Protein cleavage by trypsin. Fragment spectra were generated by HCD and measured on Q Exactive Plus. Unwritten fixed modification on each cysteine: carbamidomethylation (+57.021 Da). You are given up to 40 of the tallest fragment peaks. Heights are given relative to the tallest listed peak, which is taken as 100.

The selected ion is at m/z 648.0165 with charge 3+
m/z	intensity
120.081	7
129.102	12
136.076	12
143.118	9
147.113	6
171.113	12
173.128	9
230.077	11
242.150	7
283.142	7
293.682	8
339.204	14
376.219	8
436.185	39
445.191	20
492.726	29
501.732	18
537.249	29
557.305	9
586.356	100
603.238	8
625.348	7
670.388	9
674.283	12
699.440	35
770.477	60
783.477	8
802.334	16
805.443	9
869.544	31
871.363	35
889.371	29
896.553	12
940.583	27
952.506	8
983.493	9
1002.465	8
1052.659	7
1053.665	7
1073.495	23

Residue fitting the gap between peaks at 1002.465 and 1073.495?
Gap of 71.030 observed, consistent with residue mass 71.037 for alanine (A).

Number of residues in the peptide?
Length: 19 residues.

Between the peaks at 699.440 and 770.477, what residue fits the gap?
The gap is 71.037, which matches alanine (A), residue mass 71.037.

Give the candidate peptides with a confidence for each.
MPSESAAQSLAVALPLQTK - 95%

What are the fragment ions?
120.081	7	?
129.102	12	y1-H2O
136.076	12	?
143.118	9	int(AV-CO)
147.113	6	y1
171.113	12	int(AV)
173.128	9	?
230.077	11	?
242.150	7	int(LQ)
283.142	7	?
293.682	8	y5^2
339.204	14	int(PLQ)
376.219	8	y3
436.185	39	?
445.191	20	?
492.726	29	?
501.732	18	?
537.249	29	?
557.305	9	?
586.356	100	y5
603.238	8	b6
625.348	7	?
670.388	9	?
674.283	12	b7
699.440	35	y6
770.477	60	y7
783.477	8	?
802.334	16	b8
805.443	9	y16-NH3^2
869.544	31	y8
871.363	35	b9-H2O
889.371	29	b9
896.553	12	?
940.583	27	y9
952.506	8	?
983.493	9	?
1002.465	8	b10
1052.659	7	?
1053.665	7	y10
1073.495	23	b11

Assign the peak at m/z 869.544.
m/z 869.544 is labelled y8, which refers to the last 8 residues (VALPLQTK), charge 1+.